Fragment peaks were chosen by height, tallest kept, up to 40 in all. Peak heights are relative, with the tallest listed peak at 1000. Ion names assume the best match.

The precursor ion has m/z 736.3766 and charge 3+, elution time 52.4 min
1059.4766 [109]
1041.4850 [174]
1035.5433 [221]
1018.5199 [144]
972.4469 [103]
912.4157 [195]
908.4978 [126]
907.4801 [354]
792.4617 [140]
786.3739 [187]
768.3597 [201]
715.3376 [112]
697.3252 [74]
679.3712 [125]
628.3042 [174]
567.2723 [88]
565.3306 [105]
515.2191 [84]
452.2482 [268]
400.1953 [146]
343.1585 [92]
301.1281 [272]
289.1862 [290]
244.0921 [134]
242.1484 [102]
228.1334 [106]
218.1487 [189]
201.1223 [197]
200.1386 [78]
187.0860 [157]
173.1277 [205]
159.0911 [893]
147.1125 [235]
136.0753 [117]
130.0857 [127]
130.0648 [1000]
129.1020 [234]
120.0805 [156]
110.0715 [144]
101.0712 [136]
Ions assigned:
147.1125  y1 +K
218.1487  y2 +A
289.1862  y3 +A
452.2482  y4 +Y
565.3306  y5 +L
679.3712  y6 +N
792.4617  y7 +L
907.4801  y8 +D
1035.5433  y9 +Q
301.1281  b2 +YH
400.1953  b3 +V
515.2191  b4 +D
628.3042  b5 +L
715.3376  b6 +S
786.3739  b7 +A
972.4469  b8 +W
1059.4766  b9 +S
129.1020  y1-H2O
130.0857  y1-NH3
200.1386  y2-H2O
201.1223  y2-NH3
1018.5199  y9-NH3
697.3252  b6-H2O
768.3597  b7-H2O
1041.4850  b9-H2O
228.1334  int. LN
242.1484  int. LQ
244.0921  int. QD
343.1585  int. DLN
101.0712  imm Q
110.0715  imm H
136.0753  imm Y
159.0911  imm W
Peptide: YHVDLSAWSLQDLNLYAAK
Confidence in the match: 0.99
Also possible: nothing close
Modifications: none | Molecular formula: C102H151N25O30 | Calculated monoisotopic mass: 2206.1059 Da | Explained intensity: 76% | Backbone bonds with an ion: 17 of 18 | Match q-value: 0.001 | Protein match: Glycosyl transferase family 25 domain-containing protein (PCOR1329_LOCUS47808, A0ABN9UEB7) | Residues: 282-300 | Observed mass: 2206.108 Da | Residues the ladder does not order: Y1-H2

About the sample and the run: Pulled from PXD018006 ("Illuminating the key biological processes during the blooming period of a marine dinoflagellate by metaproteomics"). This one is from Prorocentrum donghaiense. Sample conditions: material: cells (field phytoplankton); setting: coastal sea, dinoflagellate bloom area; extract: tryptic peptides, high-pH reversed-phase fraction. Protease: trypsin. The fragmentation method was HCD, and the measurements were made on Q Exactive HF.